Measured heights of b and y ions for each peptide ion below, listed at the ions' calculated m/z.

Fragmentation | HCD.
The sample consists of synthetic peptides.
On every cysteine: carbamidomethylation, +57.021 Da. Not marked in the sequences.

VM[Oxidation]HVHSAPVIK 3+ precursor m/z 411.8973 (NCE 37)
* x=147.113 y=100 y1+
* x=260.197 y=72 y2+
* x=456.318 y=65 y4+
* x=384.170 y=42 b3+
* x=389.687 y=28 b7++
* x=354.168 y=23 b6++
* x=614.387 y=23 y6+
* x=751.446 y=23 y7+
* x=778.366 y=22 b7+
* x=310.652 y=14 b5++
* x=483.238 y=13 b4+
* x=527.355 y=11 y5+
* x=850.515 y=11 y8+
* x=247.111 y=10 b2+
* x=228.663 y=9 y4++
* x=359.265 y=8 y3+
* x=620.297 y=8 b5+
* x=707.329 y=8 b6+
* x=875.419 y=8 b8+
* x=438.213 y=6 b8++
* x=494.290 y=5 y9++
* x=425.761 y=2 y8++

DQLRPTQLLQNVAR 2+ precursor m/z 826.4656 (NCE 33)
* x=768.952 y=100 y13++
* x=1139.653 y=33 y10+
* x=244.093 y=20 b2+
* x=175.119 y=13 y1+
* x=513.278 y=13 b4+

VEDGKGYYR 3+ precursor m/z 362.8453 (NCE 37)
* x=558.267 y=100 y4+
* x=175.119 y=28 y1+
* x=338.182 y=12 y2+
* x=501.246 y=12 y3+
* x=743.383 y=8 y6+
* x=686.362 y=5 y5+
* x=343.685 y=3 y5++
* x=372.195 y=3 y6++
* x=229.118 y=1 b2+
* x=429.709 y=1 y7++
* x=858.410 y=1 y7+

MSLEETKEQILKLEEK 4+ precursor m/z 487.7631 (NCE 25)
* x=606.335 y=100 y15+++
* x=577.324 y=29 y14+++
* x=808.941 y=18 y13++
* x=539.630 y=7 y13+++
* x=744.419 y=7 y12++
* x=453.601 y=6 y11+++
* x=219.080 y=5 b2+
* x=276.155 y=5 y2+
* x=679.898 y=4 y11++
* x=646.377 y=3 y5+
* x=147.113 y=2 y1+
* x=518.282 y=2 y4+
* x=759.461 y=2 y6+
* x=565.327 y=1 y9++
* x=629.374 y=1 y10++
* x=772.424 y=1 b13++

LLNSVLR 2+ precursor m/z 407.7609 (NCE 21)
* x=588.346 y=100 y5+
* x=227.175 y=28 b2+
* x=701.430 y=14 y6+
* x=474.303 y=12 y4+
* x=288.203 y=3 y2+
* x=341.218 y=3 b3+
* x=351.219 y=3 y6++
* x=387.271 y=3 y3+
* x=175.119 y=2 y1+
* x=294.677 y=2 y5++

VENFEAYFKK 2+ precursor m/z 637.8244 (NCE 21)
* x=523.769 y=100 y8++
* x=1046.531 y=78 y8+
* x=229.118 y=70 b2+
* x=588.290 y=51 y9++
* x=785.419 y=32 y6+
* x=656.377 y=30 y5+
* x=343.161 y=25 b3+
* x=932.488 y=25 y7+
* x=147.113 y=18 y1+
* x=585.340 y=16 y4+
* x=619.272 y=15 b5+
* x=422.276 y=11 y3+
* x=490.230 y=11 b4+
* x=275.208 y=9 y2+
* x=1175.573 y=8 y9+
* x=690.309 y=7 b6+
* x=1000.441 y=7 b8+
* x=1128.536 y=4 b9+

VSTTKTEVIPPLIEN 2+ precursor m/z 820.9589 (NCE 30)
* x=682.377 y=100 y6+
* x=959.541 y=49 b9+
* x=846.457 y=13 b8+
* x=1266.730 y=8 b12+
* x=528.800 y=7 b10++
* x=262.103 y=6 y2+
* x=585.324 y=6 y5+
* x=747.388 y=5 b7+
* x=375.187 y=4 y3+
* x=1379.814 y=4 b13+
* x=133.061 y=3 y1+
* x=517.298 y=3 b5+
* x=577.327 y=3 b11++
* x=618.346 y=2 b6+
* x=633.869 y=2 b12++
* x=795.461 y=2 y7+
* x=1056.594 y=2 b10+
* x=480.274 y=1 b9++

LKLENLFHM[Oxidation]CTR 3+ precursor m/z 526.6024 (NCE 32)
* x=668.810 y=100 y10++
* x=720.292 y=38 y5+
* x=612.268 y=31 y9++
* x=867.360 y=25 y6+
* x=242.186 y=24 b2+
* x=547.747 y=24 y8++
* x=583.233 y=23 y4+
* x=732.858 y=20 y11++
* x=436.197 y=18 y3+
* x=360.649 y=14 y5++
* x=434.184 y=9 y6++
* x=175.119 y=8 y1+
* x=355.270 y=7 b3+
* x=1094.487 y=7 y8+
* x=490.726 y=6 y7++
* x=598.356 y=5 b5+
* x=980.444 y=5 y7+
* x=276.167 y=4 y2+
* x=711.440 y=4 b6+
* x=498.287 y=2 b8++
* x=858.508 y=2 b7+